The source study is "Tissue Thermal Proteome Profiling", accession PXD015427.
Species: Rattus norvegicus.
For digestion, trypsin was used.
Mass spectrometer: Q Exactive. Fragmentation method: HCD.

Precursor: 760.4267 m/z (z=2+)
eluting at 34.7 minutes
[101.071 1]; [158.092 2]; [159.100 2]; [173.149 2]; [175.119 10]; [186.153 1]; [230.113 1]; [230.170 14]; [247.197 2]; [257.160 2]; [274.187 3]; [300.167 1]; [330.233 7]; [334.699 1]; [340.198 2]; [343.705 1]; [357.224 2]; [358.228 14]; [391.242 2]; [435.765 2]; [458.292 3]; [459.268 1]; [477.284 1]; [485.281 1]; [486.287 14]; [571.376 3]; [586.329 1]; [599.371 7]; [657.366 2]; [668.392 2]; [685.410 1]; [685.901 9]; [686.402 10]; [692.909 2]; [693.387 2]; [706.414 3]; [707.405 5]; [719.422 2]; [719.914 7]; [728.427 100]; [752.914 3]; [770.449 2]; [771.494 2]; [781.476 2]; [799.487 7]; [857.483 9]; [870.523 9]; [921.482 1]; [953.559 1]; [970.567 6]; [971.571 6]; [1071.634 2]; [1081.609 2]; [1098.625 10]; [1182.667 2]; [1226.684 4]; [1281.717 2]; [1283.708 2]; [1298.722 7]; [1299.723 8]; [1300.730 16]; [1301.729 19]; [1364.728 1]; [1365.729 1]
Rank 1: [TMT6plex]-QQISLATQM[Oxidation]VR (99%)
Chemical formula: C61[13C]4H115N18[15N]O20S | Backbone bonds with an ion: 9 of 10 | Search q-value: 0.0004 | Protein: T-complex protein 1 subunit epsilon (Cct5, Q68FQ0)
Ions assigned:
[101.071 1] Q immonium; [158.092 2] y1-NH3; [159.100 2] ?; [173.149 2] ?; [175.119 10] y1; [186.153 1] ?; [230.113 1] ?; [230.170 14] cleaved tag; [247.197 2] ?; [257.160 2] y2-NH3; [274.187 3] y2; [300.167 1] ?; [330.233 7] a1; [334.699 1] ?; [340.198 2] ?; [343.705 1] ?; [357.224 2] y3-CH4SO; [358.228 14] b1; [391.242 2] ?; [435.765 2] ?; [458.292 3] a2; [459.268 1] ?; [477.284 1] ?; [485.281 1] y4-CH4SO; [486.287 14] b2; [571.376 3] a3; [586.329 1] y5-CH4SO; [599.371 7] b3; [657.366 2] y6-CH4SO; [668.392 2] b4-H2O; [685.410 1] ?; [685.901 9] ?; [686.402 10] b4; [692.909 2] ?; [693.387 2] ?; [706.414 3] ?; [707.405 5] ?; [719.422 2] ?; [719.914 7] ?; [728.427 100] p-CH4SO++; [752.914 3] ?; [770.449 2] y7-CH4SO; [771.494 2] a5; [781.476 2] b5-H2O; [799.487 7] b5; [857.483 9] y8-CH4SO; [870.523 9] b6; [921.482 1] y8; [953.559 1] b7-H2O; [970.567 6] y9-CH4SO; [971.571 6] b7; [1071.634 2] ?; [1081.609 2] b8-H2O; [1098.625 10] y10-CH4SO; [1182.667 2] b9-CH4SO; [1226.684 4] ?; [1281.717 2] ?; [1283.708 2] ?; [1298.722 7] ?; [1299.723 8] ?; [1300.730 16] ?; [1301.729 19] ?; [1364.728 1] ?; [1365.729 1] ?